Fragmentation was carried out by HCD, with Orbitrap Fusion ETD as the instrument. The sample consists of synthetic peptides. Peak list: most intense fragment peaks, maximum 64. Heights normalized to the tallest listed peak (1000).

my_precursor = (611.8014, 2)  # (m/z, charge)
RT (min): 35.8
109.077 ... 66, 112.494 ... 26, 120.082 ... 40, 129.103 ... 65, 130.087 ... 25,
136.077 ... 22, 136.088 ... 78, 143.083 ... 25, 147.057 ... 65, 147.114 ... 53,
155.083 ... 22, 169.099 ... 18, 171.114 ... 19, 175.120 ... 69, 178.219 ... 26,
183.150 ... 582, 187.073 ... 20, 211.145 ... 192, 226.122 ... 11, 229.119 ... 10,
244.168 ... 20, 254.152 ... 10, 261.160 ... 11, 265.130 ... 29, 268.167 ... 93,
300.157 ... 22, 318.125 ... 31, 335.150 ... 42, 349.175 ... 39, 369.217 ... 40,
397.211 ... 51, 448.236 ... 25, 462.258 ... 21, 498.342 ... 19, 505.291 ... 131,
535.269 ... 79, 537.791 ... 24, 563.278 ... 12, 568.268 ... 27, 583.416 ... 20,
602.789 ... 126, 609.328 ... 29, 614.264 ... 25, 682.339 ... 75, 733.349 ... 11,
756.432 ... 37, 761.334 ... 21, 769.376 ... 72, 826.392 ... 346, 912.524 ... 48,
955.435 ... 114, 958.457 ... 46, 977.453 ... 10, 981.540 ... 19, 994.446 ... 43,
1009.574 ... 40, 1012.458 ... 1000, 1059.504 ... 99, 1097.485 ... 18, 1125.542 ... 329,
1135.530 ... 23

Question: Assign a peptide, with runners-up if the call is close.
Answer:
- PLGEGSFSIC[Carbamidomethyl]R (prob. 99%)

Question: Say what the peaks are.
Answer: {"imm(F)": 120.082, "int. LG": 171.114, "y1": 175.120, "a2": 183.150, "int. GE": 187.073, "b2": 211.145, "b3": 268.167, "int. LGE": 300.157, "y2-NH3": 318.125, "y2": 335.150, "a4": 369.217, "b4": 397.211, "y3": 448.236, "y4": 535.269, "y10^2+": 563.278, "y5": 682.339, "y6": 769.376, "y7": 826.392, "y8": 955.435, "y9-H2O": 994.446, "y9": 1012.458, "y10": 1125.542}

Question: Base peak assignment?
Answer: mz=1012.458; ion=y9; description=the last 9 residues (GEGSFSICR), charge 1+

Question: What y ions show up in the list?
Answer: y1, y2, y3, y4, y5, y6, y7, y8, y9 and y10.